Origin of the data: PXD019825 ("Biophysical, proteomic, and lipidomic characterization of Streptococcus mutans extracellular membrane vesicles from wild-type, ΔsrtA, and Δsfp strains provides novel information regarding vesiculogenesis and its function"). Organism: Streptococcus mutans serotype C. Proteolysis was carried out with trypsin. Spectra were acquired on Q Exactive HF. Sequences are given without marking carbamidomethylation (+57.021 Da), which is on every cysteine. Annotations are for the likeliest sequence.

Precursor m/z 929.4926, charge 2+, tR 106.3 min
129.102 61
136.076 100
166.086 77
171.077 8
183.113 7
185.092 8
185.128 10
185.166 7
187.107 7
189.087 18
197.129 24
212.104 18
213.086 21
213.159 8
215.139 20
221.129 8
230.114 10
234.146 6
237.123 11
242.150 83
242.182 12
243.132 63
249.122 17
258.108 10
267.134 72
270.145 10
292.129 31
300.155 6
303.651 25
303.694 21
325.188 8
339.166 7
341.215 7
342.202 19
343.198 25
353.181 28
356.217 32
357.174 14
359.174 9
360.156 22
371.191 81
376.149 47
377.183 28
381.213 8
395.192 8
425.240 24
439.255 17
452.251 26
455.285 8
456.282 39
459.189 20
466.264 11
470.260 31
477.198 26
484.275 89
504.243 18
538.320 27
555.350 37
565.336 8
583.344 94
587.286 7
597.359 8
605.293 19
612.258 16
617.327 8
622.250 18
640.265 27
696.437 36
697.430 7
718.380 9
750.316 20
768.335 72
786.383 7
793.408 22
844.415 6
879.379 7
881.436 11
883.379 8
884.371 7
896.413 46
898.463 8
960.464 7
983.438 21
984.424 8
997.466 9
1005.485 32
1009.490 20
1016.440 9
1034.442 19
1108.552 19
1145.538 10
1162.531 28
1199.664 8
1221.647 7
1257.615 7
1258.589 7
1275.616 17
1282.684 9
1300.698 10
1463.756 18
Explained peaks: y1 +F at 166.086 | y2 +T at 267.134 | y3 +Q at 395.192 | y8 at 1034.442 | y9 +K at 1162.531 | y10 +I at 1275.616 | b3 +GAL at 242.150 | b4 +E at 371.191 | b5 +L at 484.275 | b6 +V at 583.344 | b11 at 1199.664 | b12 +T at 1300.698 | y2-H2O at 249.122 | y3-H2O at 377.183 | y8-H2O at 1016.440 | y10-H2O at 1257.615 | y10-NH3 at 1258.589 | b4-H2O at 353.181 | b5-H2O at 466.264 | b6-H2O at 565.336 | a4 at 343.198 | a5 at 456.282 | a6 at 555.350 | internal ELV at 342.202 | internal LEL at 356.217 | internal PYD at 376.149 | internal LELV at 455.285 | internal PYDT at 477.198 | internal KPYD at 504.243 | imm Y at 136.076
Candidate peptides:
* GALELVIKPYDTYQTF	probable
Chemical formula: C88H132N18O26
Calculated monoisotopic mass: 1856.9560 Da
Precursor mass error: +7.9 ppm
Protein: Aminoacyltransferase FemA (IGS65_004445, A0AAX1K4X7)
Measured neutral mass: 1856.971 Da